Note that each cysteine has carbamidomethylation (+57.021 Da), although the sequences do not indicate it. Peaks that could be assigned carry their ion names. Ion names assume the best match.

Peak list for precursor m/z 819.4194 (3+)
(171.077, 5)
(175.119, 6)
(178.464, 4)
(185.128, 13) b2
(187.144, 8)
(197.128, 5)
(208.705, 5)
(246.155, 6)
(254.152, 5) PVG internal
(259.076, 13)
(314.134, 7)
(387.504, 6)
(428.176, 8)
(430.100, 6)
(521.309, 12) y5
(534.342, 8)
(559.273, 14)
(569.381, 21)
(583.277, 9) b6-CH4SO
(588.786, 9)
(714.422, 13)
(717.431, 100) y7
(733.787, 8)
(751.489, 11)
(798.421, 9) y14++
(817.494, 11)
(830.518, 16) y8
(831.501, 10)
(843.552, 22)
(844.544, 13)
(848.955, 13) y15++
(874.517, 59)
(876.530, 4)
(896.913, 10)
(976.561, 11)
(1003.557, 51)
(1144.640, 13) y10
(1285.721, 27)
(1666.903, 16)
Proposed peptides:
1) AIEM[Oxidation]EGLTWGAHQWIPVGFGIK (highly likely)
Chemical formula: C115H170N28O30S; Monoisotopic mass: 2455.2358 Da; Precursor mass error: +0.2 ppm; Intensity explained: 32%; Bonds covered: 7 of 21; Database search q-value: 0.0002; Measured neutral mass: 2455.236 Da; Order not shown by the fragments: A1-I2, E3-L7, W9-H12, Q13-W14, P16-V17, G18-K22

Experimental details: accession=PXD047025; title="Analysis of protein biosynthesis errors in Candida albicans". This sample is of Candida albicans origin. The sample: strain: T0; genotype: wild type; material: cells; medium: YPD; time: exponential phase (OD 1.0-1.5). Protein cleavage by trypsin. Run on Q Exactive.